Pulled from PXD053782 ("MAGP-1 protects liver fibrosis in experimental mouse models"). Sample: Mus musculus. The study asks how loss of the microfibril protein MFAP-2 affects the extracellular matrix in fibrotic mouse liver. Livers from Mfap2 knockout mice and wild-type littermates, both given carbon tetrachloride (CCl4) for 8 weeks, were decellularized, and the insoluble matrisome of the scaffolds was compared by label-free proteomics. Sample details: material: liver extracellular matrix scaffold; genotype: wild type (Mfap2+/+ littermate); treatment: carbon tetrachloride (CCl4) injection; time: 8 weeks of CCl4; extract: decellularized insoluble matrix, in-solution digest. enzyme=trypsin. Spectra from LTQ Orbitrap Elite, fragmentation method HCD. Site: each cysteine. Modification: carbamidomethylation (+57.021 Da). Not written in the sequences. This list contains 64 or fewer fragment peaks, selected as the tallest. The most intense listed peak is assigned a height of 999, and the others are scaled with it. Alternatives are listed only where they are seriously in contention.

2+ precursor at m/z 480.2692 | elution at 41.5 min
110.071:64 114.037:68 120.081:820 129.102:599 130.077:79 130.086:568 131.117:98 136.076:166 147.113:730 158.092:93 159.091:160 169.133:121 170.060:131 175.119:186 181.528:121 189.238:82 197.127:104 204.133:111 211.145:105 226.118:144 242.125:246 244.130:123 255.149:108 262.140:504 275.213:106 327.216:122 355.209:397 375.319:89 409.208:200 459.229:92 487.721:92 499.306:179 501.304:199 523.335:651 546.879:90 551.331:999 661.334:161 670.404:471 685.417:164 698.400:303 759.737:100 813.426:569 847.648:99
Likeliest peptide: (+27.99)-GRLPVFDK
Reliability: likely
Other candidates: (+27.99)-GRIPVFDK - unlikely
Mass alone cannot separate the I and L versions.
Precursor neutral mass: 958.524 Da
Fragment annotation, assuming the first: 551.33 (b5), 120.08 (imm. F), 147.11 (y1), 523.34 (a5), 129.10 (y1-H2O), 813.43 (b7), 130.09 (y1-NH3), 262.14 (y2), 670.40 (a6), 355.21 (b3), 698.40 (b6), 242.13 (b2), 409.21 (y3), 244.13 (y2-H2O), 327.22 (a3), 169.13 (PV-CO internal), 211.15 (LP internal), 197.13 (PV internal)